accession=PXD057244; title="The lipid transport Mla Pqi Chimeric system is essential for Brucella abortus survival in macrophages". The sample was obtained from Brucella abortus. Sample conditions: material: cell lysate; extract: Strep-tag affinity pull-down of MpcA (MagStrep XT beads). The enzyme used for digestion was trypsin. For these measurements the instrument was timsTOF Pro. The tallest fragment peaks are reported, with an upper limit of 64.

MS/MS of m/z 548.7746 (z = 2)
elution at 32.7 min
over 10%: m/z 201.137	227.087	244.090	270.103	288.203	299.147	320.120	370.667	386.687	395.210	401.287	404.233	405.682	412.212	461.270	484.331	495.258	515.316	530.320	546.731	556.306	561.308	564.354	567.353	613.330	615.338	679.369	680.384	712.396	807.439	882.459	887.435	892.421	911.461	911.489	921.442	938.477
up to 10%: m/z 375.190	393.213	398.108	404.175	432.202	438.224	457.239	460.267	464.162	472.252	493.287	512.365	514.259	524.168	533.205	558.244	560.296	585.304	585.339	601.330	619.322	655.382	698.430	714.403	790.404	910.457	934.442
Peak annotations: 288.203 = y2 +LR, 401.287 = y3 +I, 564.354 = y4 +Y, 679.369 = y5 +D, 807.439 = y6 +Q, 938.477 = y7 +M, 533.205 = b5, 790.404 = y6-NH3, 395.210 = y6-H2O(2+), 921.442 = y7-NH3
Possible sequences: {"ASMQDYILR": "99%"}
PTMs: none | Calculated monoisotopic mass: 1095.5383 Da | Precursor error: -3.3 ppm | Share of listed intensity explained: 36% | Cleavages seen: 6 of 8 | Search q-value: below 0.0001 | Protein: RNA polymerase sigma-70 factor family protein (BruAb1_1748, Q57BB8) | Residues: 126-134 | Species: Brucella abortus | Precursor neutral mass: 1095.535 Da | Order not shown by the fragments: A1-S2, L8-R9